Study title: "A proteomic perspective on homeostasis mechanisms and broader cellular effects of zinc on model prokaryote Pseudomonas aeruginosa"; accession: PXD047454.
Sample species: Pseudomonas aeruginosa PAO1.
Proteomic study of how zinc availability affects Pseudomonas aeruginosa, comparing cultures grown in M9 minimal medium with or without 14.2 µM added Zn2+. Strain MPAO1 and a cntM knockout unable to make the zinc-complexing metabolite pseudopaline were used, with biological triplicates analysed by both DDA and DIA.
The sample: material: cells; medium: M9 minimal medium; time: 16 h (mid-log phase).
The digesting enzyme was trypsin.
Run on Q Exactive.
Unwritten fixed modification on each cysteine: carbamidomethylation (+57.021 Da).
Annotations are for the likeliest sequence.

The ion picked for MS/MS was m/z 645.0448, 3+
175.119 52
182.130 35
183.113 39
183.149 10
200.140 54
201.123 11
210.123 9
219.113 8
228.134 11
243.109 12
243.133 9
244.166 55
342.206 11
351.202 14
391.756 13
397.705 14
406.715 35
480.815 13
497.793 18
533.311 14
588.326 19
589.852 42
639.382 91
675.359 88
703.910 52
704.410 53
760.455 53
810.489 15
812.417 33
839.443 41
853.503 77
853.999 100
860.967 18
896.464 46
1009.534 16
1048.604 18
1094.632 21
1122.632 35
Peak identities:
175.12 → y1
200.14 → a2
210.12 → b2-H2O
228.13 → b2
243.13 → internal LE
391.76 → y7 2+
497.79 → y9 2+
533.31 → y10 2+
589.85 → y11 2+
639.38 → y12 2+
703.91 → y13 2+
704.41 → y13 2+ iso1
760.46 → y14 2+
853.50 → y16 2+
854.00 → y16 2+ iso1
1048.60 → y10-NH3
Candidates:
#1 QVSVLEVIAPDRPGLLAR: firm, 99%
Formula: C86H149N25O25 | Explained intensity: 53% | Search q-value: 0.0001 | Species: Pseudomonas aeruginosa